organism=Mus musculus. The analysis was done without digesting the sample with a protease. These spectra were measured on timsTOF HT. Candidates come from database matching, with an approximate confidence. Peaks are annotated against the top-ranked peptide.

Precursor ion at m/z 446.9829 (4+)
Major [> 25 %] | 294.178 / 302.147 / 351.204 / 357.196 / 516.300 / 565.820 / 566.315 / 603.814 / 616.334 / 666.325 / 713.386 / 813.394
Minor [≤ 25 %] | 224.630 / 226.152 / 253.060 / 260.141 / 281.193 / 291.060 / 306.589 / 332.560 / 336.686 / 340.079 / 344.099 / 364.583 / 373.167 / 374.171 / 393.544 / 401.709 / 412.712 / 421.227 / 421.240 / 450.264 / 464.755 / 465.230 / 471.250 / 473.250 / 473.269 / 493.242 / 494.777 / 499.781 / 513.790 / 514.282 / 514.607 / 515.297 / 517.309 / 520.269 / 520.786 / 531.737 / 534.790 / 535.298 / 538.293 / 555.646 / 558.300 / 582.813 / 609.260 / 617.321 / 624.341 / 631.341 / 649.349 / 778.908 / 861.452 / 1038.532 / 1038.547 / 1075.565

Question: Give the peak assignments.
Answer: b3 357.196, y6 666.325, b10²⁺ 603.814, b5 616.334, y7 813.394, y3 351.204, int(PKMKMP) 713.386, y2 294.178, y13²⁺ 778.908, y8²⁺ 471.250, y11²⁺ 649.349, y4²⁺ 224.630, y9 1038.547

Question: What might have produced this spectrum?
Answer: MPKMKMPKFSMPGFK
Reliability: 0.99
Lower-ranked matches: none in contention

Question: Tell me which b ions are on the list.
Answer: b3, b5 and b10.

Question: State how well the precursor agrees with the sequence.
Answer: The calculated value is m/z 446.9825, and the resulting error is +0.9 ppm.